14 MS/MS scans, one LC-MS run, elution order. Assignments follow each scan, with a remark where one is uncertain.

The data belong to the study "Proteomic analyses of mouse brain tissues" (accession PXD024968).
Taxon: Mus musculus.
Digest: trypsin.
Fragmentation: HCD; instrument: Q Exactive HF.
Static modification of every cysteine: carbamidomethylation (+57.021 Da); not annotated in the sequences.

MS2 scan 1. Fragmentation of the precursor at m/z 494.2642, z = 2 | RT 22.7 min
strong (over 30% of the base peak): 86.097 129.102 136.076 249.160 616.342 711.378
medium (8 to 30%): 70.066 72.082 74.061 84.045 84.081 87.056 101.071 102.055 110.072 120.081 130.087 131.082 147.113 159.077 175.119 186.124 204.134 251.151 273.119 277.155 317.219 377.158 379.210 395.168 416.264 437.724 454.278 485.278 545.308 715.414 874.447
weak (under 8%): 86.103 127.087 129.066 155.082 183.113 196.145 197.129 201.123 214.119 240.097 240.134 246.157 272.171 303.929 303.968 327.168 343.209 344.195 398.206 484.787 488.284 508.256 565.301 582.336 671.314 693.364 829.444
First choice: unknown

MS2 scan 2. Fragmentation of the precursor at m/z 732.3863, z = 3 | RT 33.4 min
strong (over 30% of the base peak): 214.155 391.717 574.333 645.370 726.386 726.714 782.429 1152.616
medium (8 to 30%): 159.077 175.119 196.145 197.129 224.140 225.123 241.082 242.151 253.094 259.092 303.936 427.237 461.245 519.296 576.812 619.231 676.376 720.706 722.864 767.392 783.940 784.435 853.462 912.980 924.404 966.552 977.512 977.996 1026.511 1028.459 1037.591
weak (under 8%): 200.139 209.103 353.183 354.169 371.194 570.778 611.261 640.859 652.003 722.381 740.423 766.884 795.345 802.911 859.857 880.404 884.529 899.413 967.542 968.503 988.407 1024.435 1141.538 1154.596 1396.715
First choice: QLEEESKAKN[+0.9840]ALAHALQSAR (confidence 0.99)
Theoretical neutral mass: 2194.1342 Da
Marked peaks: int(SA) at 159.077, y1 at 175.119, int(KA) at 200.139, int(AH) at 209.103, a2 at 214.155, b2-18 at 224.140, b2-17 at 225.123, int(EE-18) at 241.082, b2 at 242.151, int(EE) at 259.092, b3-18 at 353.183, b3-17 at 354.169, b3 at 371.194, y7^2 at 391.717, y8^2 at 427.237, y4 at 461.245, y10^2 at 519.296, b10-18^2 at 570.778, y5 at 574.333, y11^2 at 576.812, y12^2 at 640.859, y6 at 645.370, y18^3 at 652.003, y13^2 at 676.376, precursor-18^3 at 726.386, precursor-17^3 at 726.714, y14^2 at 740.423, b14-18^2 at 766.884, b14-18^2+i at 767.392, y7 at 782.429, y15^2 at 783.940, y15^2+i at 784.435, y8 at 853.462, y17^2 at 912.980, y9 at 966.552, y18-18^2 at 968.503, y18^2 at 977.512, b9-17 at 1026.511, y10 at 1037.591, b10-17 at 1141.538, y11 at 1152.616

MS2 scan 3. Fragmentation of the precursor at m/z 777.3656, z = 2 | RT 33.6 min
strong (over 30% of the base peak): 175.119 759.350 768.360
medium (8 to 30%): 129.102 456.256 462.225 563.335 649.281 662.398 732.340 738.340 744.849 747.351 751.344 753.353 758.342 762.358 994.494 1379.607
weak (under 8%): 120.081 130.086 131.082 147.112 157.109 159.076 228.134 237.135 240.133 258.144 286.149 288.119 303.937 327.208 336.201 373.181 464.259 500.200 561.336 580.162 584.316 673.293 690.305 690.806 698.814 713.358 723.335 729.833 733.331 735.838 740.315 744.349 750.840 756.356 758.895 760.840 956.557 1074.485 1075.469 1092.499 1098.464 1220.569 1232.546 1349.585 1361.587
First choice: RVAEQELLDASER + a calcium ion in place of two protons (+37.947 Da) (site open) (confidence 0.90)
Marked peaks: y1-18 at 157.109, y1 at 175.119, y2-18 at 286.149, int(ASE) at 288.119, b3 at 327.208, y3-18 at 373.181, b4 at 456.256, y4 at 462.225, b5 at 584.316, b12^2 at 690.305, y12-17^2 at 690.806, b6 at 713.358, precursor-18^2 at 768.360, b9-18 at 1074.485, b9-17 at 1075.469, b9 at 1092.499, y9 at 1098.464, b11-18 at 1232.546, b12-18 at 1361.587, b12 at 1379.607

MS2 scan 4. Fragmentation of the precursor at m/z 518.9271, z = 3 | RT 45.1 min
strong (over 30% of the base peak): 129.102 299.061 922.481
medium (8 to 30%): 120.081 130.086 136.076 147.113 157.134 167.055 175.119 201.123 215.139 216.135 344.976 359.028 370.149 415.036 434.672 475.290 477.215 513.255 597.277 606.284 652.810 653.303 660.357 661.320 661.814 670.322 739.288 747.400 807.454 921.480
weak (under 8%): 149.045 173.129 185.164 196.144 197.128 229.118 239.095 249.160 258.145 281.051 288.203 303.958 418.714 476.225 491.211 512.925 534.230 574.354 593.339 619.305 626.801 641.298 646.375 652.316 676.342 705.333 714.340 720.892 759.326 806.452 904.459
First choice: SKQLEDELVSLQK with a calcium ion in place of two protons (+37.947 Da); the site is not settled (confidence 0.90)
Marked peaks: y1-18 at 129.102, y1-17 at 130.086, y1 at 147.113, b2 at 216.135, y2-17 at 258.145, b6^2 at 370.149, b7^2 at 434.672, y4 at 475.290, y8-18^2 at 476.225, b8^2 at 491.211, precursor-18^3 at 512.925, precursor-17^3 at 513.255, y5 at 574.354, y10^2 at 606.284, y11-18^2 at 661.320, y11-17^2 at 661.814, y11^2 at 670.322, b6 at 739.288

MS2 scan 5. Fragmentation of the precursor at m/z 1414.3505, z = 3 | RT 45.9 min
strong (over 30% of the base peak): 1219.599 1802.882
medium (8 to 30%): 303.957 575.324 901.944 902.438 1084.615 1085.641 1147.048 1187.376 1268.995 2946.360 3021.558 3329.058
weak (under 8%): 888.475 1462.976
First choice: VEGDNAELQEFANTILQQIADHCPDILEQVVNALEESS as its M+2 isotope (confidence 0.50); else YFGSVCELDIIFNFEKAYFILDEFLMGGDVQDTSKK as its M+2 isotope (confidence 0.10)
Marked peaks, taking the likeliest candidate: y16 at 1802.882

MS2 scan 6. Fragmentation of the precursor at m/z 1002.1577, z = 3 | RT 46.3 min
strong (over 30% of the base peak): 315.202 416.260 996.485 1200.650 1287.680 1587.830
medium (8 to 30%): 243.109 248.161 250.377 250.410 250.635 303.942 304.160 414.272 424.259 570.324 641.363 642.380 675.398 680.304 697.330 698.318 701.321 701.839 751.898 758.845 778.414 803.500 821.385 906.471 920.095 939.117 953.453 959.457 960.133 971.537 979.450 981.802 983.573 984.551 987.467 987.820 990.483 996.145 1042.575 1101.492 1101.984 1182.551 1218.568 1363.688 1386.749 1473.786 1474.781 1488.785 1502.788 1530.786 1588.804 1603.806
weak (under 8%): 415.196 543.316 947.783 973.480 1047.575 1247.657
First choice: KALQEAHQQTLDDLQAEEDKVNTLTK with a potassium ion in place of a proton (+37.956 Da); the site is not settled (confidence 0.40)
Marked peaks: y2 at 248.161, b4-17 at 424.259, b5 at 570.324, b6 at 641.363, y6 at 675.398, b12^2 at 701.321, b13^2 at 758.845, b7 at 778.414, y7 at 803.500, b8 at 906.471, y25^3 at 959.457, b17^2 at 979.450, precursor-18^3 at 996.145, precursor-17^3 at 996.485, y9 at 1047.575, b19^2 at 1101.492, b19^2+i at 1101.984, y20^2 at 1182.551, y11 at 1247.657, y13 at 1488.785, y14 at 1603.806

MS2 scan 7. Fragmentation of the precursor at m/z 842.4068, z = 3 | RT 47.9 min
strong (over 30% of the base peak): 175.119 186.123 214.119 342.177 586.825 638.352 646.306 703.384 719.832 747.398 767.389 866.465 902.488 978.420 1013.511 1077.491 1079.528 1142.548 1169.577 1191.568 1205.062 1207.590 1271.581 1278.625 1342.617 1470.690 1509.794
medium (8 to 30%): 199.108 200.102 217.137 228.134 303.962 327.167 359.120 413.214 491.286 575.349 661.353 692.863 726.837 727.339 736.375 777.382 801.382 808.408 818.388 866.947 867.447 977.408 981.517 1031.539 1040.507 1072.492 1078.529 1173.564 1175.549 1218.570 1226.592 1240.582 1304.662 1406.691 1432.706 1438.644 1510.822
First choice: IGGSEEM[+15.9949]AWLQICEPTEKDKGK as its M+3 isotope (confidence 0.80); else IGGSEEMAW[+15.9949]LQICEPTEKDKGK as its M+3 isotope (confidence 0.10)
Marked peaks, taking the likeliest candidate: y2-18 at 186.123, b3 at 228.134, y5 at 575.349, y8 at 902.488, b9 at 977.408, b9+i at 978.420, y9-18 at 1013.511, y9 at 1031.539, b10-18 at 1072.492, y10-18 at 1173.564, y10 at 1191.568, y21^2 at 1205.062, b11 at 1218.570, y11 at 1304.662, y12 at 1432.706

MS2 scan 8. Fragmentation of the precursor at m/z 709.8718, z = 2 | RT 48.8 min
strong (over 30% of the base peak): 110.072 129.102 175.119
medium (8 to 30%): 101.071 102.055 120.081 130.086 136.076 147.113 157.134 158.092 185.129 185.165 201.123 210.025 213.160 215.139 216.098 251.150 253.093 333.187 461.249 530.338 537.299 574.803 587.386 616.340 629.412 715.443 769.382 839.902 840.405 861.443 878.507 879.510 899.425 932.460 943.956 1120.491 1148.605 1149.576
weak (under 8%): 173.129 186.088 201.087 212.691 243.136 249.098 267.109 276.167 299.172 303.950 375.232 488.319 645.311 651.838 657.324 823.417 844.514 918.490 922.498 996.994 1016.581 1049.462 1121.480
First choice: none found

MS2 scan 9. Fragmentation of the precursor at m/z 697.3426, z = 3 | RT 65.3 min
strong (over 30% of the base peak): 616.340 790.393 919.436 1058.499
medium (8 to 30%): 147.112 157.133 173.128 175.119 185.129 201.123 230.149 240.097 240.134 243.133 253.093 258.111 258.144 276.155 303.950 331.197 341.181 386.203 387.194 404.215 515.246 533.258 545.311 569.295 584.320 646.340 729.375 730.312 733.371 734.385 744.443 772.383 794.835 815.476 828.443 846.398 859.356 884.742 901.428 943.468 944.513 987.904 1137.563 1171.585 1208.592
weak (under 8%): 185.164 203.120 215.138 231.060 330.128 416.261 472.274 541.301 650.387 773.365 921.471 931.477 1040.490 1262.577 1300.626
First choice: TKLEQQ[+0.9840]VDDLEGSLEQEK (confidence 0.55); else TKLEQ[+0.9840]QVDDLEGSLEQEK (confidence 0.45)
Marked peaks, taking the likeliest candidate: y1 at 147.112, int(SL-28) at 173.128, int(SL) at 201.123, int(LE-28) at 215.138, b2 at 230.149, int(DD) at 231.060, int(LE) at 243.133, y2-18 at 258.144, y2 at 276.155, int(VDD) at 330.128, y3-18 at 386.203, y3 at 404.215, b4 at 472.274, y4-18 at 515.246, y4 at 533.258, y5 at 646.340, b6 at 729.375, y6 at 733.371, y7-18 at 772.383, y7-17 at 773.365, y7 at 790.393, b7 at 828.443, y8-18 at 901.428, y8 at 919.436, b8 at 943.468, b9-18 at 1040.490, b9 at 1058.499, b10 at 1171.585, y11 at 1262.577, b11 at 1300.626

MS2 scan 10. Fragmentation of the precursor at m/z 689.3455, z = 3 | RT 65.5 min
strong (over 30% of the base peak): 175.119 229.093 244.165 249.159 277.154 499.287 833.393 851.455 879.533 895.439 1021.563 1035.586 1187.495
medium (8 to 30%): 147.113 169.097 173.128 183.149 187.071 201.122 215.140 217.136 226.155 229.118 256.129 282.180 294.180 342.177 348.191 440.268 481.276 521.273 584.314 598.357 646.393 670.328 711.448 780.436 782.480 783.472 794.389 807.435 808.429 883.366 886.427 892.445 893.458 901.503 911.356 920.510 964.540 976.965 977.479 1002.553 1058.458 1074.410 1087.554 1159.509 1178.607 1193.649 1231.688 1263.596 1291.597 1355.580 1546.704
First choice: IYAMNSEGLGEPALVPGTPK plus a sodium ion in place of a proton (+21.982 Da), site not determined (confidence 0.90)
Marked peaks: y1 at 147.113, int(PA) at 169.097, int(EG) at 187.071, y2-18 at 226.155, y2 at 244.165, a2 at 249.159, int(PGT) at 256.129, b2 at 277.154, int(PAL) at 282.180, b3 at 348.191, y9^2 at 440.268, y5-18 at 481.276, y5 at 499.287, y6 at 598.357, y7 at 711.448, y8 at 782.480, y16^2 at 794.389, y9 at 879.533, y18-18^2 at 886.427, y18^2 at 895.439, y19^2 at 976.965, y11 at 1087.554, a11 at 1159.509, b11 at 1187.495, b13 at 1355.580

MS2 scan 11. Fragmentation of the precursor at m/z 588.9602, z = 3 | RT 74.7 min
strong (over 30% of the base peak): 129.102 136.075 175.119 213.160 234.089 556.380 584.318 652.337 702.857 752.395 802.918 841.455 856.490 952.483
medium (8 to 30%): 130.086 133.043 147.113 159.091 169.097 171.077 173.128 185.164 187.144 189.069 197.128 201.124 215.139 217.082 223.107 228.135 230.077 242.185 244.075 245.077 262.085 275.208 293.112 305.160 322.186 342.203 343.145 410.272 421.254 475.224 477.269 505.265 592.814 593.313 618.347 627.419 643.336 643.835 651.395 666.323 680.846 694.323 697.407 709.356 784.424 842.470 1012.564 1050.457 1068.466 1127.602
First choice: no peptide assigned

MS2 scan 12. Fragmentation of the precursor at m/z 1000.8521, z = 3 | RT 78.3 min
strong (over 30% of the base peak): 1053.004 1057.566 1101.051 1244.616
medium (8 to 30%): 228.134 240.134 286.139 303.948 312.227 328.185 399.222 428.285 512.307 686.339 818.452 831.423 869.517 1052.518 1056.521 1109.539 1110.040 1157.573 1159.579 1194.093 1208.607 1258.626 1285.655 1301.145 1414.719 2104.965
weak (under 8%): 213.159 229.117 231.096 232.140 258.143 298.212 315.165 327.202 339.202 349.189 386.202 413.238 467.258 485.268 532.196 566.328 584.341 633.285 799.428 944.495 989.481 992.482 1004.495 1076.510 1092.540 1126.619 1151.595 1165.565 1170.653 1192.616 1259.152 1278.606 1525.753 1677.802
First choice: VASVQVVVIPCGITNALSEEDREALMAK as its M+1 isotope (confidence 0.55)
Marked peaks: b3-18 at 240.134, b3 at 258.143, int(VVV) at 298.212, int(VVI) at 312.227, int(SVQ) at 315.165, int(VQV) at 327.202, b4-18 at 339.202, y3 at 349.189, int(ASVQ) at 386.202, b5-18 at 467.258, b5 at 485.268, b6-18 at 566.328, b6 at 584.341, y7 at 818.452, y19^2 at 1053.004, y20^2 at 1109.539, y20^2+i at 1110.040, b12-17 at 1192.616, y22^2 at 1208.607, y11 at 1278.606, y15 at 1677.802, y19 at 2104.965

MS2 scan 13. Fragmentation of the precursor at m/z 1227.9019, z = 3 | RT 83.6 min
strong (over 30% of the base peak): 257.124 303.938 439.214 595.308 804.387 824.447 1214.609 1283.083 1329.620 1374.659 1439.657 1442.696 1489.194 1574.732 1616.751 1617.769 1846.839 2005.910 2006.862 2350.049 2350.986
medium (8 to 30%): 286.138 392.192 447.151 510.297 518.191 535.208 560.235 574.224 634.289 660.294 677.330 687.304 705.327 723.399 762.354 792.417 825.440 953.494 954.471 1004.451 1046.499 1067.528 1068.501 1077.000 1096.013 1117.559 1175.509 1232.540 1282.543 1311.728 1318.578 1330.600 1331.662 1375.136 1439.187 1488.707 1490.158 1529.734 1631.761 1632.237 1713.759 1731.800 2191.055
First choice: AGQYDGLVELATICALCN[+0.9840]DSSLDFNETKGVYEK (confidence 0.98)
Theoretical neutral mass: 3680.6862 Da
Marked peaks: b3 at 257.124, int(DGL) at 286.138, y3 at 439.214, b5-17 at 518.191, b5 at 535.208, b6-18 at 574.224, y5 at 595.308, b7-18 at 687.304, b7 at 705.327, y6 at 723.399, b8 at 804.387, y7 at 824.447, y8 at 953.494, b10 at 1046.499, y9 at 1067.528, y19^2 at 1096.013, b11 at 1117.559, y10 at 1214.609, y21^2 at 1232.540, y22^2 at 1283.083, y23^2 at 1318.578, y11 at 1329.620, b13 at 1331.662, y24^2 at 1375.136, y25^2 at 1439.657, y12 at 1442.696, y26^2 at 1489.194, y13 at 1529.734, y14 at 1616.751, y29^2 at 1631.761, y15 at 1731.800, y16 at 1846.839, y17 at 2006.862, y20 at 2350.986

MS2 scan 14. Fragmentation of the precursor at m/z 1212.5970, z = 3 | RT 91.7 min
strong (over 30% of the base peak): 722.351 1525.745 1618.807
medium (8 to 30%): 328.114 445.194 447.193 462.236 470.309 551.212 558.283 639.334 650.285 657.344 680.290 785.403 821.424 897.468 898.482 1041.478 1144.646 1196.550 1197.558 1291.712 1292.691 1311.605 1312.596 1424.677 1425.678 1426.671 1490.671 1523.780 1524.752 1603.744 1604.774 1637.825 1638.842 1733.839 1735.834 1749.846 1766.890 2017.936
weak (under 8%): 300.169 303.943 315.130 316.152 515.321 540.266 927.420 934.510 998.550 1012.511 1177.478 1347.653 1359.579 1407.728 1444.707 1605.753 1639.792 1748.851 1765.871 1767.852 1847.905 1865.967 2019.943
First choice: AVAQDNTENPDLSIIWIDPDDFPLLVPYWEK with a sodium ion in place of a proton (+21.982 Da) (unlocalised) (confidence 0.40)
Marked peaks: int(AQD) at 315.130, int(DPD) at 328.114, y3 at 462.236, y5 at 722.351, y6 at 821.424, y7 at 934.510, y9 at 1144.646, b11 at 1177.478, y10 at 1291.712, b13-18 at 1359.579, b14 at 1490.671, b15 at 1603.744, y13 at 1618.807, y14 at 1733.839, b18 at 2017.936